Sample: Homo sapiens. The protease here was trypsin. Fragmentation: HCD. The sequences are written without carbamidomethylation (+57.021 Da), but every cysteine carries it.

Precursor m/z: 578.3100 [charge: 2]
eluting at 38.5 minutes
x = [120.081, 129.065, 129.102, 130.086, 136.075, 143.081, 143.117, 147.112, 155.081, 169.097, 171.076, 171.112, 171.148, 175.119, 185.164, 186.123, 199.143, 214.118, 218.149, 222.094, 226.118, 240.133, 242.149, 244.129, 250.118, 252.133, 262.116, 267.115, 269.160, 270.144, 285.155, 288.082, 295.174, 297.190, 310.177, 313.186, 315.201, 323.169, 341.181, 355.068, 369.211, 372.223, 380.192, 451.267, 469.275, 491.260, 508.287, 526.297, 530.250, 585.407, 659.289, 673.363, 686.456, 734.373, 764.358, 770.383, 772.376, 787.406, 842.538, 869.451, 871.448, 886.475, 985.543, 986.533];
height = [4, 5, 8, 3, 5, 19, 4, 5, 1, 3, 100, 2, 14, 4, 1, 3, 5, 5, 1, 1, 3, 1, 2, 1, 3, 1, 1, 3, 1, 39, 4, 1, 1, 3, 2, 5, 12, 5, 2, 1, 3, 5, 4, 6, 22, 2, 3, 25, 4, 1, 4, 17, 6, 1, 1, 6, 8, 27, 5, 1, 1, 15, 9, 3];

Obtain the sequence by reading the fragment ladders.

Neutral mass 1154.605 Da (precursor m/z 578.3100, 2+).

With water plus a proton (19.018) as the starting point, the y ladder from the C-terminus reads:
y1 147.112: +128.094 = K
y2 218.149: +71.037 = A
y3 315.201: +97.052 = P
y4 372.223: +57.022 = G
y5 469.275: +97.052 = P
y6 526.297: +57.022 = G
y7 673.363: +147.066 = F
y8 787.406: +114.043 = N
y9 886.475: +99.069 = V
y10 985.543: +99.068 = V
How far from the last y ion to MH+? 170.07 = Q with the terminal +42.01

b series, read from the N-terminus, beginning at a proton (1.007):
b1 171.076: +170.069 = Q with the terminal +42.01
b2 270.144: +99.068 = V
b3 369.211: +99.067 = V

The spectrum is assigned to (ac)-QVVNFGPGPAK, calculated mass 1154.608 Da.

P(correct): 99%
Assigned peaks: 171.076 b1; 270.144 b2; 787.406 y8; 526.297 y6; 469.275 y5; 143.081 a1; 673.363 y7; 886.475 y9; 171.148 int(VV-CO); 315.201 y3; 985.543 y10; 129.102 y1-H2O; 770.383 y8-NH3; 147.112 y1; 199.143 int(VV); 372.223 y4; 323.169 int(PGPA); 214.118 int(VN); 313.186 int(VVN); 120.081 imm F; 130.086 y1-NH3; 369.211 b3; 297.190 y3-H2O; 226.118 int(GPA); 169.097 int(PA); 186.123 int(VN-CO); 242.149 a2; 252.133 b2-H2O; 155.081 int(GP); 869.451 y9-NH3; 218.149 y2; 262.116 int(NF)